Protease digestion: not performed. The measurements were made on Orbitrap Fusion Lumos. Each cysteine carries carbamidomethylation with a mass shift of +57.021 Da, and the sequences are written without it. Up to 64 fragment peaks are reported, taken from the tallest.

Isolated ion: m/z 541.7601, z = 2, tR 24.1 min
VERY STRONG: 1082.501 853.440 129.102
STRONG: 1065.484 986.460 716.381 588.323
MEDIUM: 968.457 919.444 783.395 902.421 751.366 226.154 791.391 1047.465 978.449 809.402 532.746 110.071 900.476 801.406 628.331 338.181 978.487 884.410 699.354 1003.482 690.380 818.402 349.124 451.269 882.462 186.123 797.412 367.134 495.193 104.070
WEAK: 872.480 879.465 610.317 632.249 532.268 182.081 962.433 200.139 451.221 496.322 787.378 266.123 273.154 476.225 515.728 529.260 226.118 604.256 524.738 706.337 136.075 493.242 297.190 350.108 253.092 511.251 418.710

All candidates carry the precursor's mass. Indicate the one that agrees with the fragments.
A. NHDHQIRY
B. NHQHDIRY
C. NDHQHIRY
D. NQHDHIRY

Answer: C

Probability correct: 0.99
Peak identities:
ion	m/z
Imm-H	110.071
Imm-Y	136.075
y(1)	182.081
y(2)	338.181
b(3)-H2O	349.124
b(3)-NH3	350.108
b(3)	367.134
y(6)-NH3++	418.710
b(7)++	451.221
y(3)	451.269
y(7)-NH3++	476.225
b(4)	495.193
y(4)	588.323
a(5)	604.256
b(5)	632.249
y(5)-NH3	699.354
y(5)	716.381
y(6)	853.440
b(7)-NH3	884.410
precursor	1082.501